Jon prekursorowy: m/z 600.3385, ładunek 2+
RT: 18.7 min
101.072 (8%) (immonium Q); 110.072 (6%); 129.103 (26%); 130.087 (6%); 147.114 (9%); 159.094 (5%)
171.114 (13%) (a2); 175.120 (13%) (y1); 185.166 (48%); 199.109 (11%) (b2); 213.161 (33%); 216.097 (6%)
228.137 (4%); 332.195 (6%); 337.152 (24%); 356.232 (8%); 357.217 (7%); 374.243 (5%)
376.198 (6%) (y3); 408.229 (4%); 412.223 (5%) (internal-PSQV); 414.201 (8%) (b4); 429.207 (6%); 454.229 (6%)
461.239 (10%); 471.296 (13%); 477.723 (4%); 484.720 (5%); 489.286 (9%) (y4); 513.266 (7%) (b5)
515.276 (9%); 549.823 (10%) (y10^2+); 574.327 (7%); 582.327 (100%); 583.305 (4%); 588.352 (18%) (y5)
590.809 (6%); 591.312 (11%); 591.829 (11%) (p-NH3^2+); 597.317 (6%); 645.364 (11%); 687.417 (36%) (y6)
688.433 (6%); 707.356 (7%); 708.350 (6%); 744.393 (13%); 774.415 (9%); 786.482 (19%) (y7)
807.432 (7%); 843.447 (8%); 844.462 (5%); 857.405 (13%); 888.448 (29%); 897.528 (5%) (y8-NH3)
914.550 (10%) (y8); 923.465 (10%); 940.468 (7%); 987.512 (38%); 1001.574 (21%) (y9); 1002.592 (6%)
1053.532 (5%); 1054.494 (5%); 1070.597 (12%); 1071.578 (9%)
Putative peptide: TPSQVVVISNR
Chance of being right: 0.90
Modified residues: none
Theoretical neutral mass: 1198.6670 Da
Error: -3.8 ppm
Share of listed intensity explained: 26%
Backbone bonds with an ion: 9 of 10
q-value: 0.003
Measured neutral mass: 1198.662 Da
Stretches of unproven order: S9-N10

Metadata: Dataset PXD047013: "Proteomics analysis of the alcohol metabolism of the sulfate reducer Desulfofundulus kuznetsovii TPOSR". Taxon: Desulfofundulus sp. TPOSR. Experimental condition: strain: TPOSR (DSM 110707); genome: GCF_011393055.1; material: cells; treatment: lactate (20 mM) as electron donor; time: mid-exponential phase. Digested with trypsin. Instrument: Orbitrap Exploris 480 (fragmentation by HCD).